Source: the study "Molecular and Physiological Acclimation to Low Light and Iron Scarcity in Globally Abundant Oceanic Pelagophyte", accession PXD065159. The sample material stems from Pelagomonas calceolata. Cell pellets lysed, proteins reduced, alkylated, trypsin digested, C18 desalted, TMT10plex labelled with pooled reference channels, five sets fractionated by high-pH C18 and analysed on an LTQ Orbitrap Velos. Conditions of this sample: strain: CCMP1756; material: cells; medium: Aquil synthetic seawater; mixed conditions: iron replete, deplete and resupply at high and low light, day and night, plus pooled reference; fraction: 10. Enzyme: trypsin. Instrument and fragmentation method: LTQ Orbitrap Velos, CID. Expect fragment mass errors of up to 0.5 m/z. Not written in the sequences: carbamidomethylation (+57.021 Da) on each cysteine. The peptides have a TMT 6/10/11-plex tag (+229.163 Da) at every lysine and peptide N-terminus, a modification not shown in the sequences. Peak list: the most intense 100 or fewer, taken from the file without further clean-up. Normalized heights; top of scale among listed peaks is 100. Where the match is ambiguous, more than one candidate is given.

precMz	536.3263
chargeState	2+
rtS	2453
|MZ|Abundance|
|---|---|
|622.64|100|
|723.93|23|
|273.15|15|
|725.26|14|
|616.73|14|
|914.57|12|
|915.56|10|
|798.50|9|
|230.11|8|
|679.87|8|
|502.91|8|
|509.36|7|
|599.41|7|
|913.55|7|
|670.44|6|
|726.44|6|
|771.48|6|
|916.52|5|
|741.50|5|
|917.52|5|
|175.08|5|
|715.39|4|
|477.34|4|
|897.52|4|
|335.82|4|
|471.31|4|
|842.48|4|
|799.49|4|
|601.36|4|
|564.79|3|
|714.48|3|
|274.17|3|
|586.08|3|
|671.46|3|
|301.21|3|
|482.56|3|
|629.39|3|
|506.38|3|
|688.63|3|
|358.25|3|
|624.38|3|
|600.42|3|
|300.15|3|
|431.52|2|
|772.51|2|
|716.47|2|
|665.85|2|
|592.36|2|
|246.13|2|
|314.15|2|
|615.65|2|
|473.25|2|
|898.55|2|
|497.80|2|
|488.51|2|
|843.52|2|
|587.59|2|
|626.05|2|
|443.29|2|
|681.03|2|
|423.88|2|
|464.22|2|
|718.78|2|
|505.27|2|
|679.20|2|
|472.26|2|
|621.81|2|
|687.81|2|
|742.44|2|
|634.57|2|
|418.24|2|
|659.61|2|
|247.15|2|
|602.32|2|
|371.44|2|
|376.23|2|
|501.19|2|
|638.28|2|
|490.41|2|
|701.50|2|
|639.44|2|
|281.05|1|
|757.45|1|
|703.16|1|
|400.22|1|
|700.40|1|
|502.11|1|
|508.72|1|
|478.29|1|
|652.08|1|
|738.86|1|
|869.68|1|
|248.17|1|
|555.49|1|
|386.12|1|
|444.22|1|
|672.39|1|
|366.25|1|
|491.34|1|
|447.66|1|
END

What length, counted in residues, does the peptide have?
The peptide is 9 residues long.

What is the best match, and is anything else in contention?
AGLQAAGVR
ID confidence: secure, 99%

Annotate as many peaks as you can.
y1 175.08, a1 273.15, y2 274.17, b1 301.21, b2 358.25, a3 443.29, b3 471.31, b3 13C 472.26, y5 473.25, b4 599.41, b4 13C 600.42, y6 601.36, y6 13C 602.32, b5 670.44, b5 13C 671.46, y7 714.48, b6 741.50, b6 13C 742.44, y8 771.48, y8 13C 772.51, b7 798.50, b7 13C 799.49, b8 897.52, b8 13C 898.55

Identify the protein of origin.
Uncharacterized protein (PECAL_3P28090, A0A8J2WYL9), residues 168 to 176.

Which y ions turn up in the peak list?
y1, y2, y5, y6, y7 and y8.

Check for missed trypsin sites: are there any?
No, none.

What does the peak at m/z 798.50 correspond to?
The ion b7 gives the peak at m/z 798.50; it corresponds to the first 7 residues (AGLQAAG), charge 1+.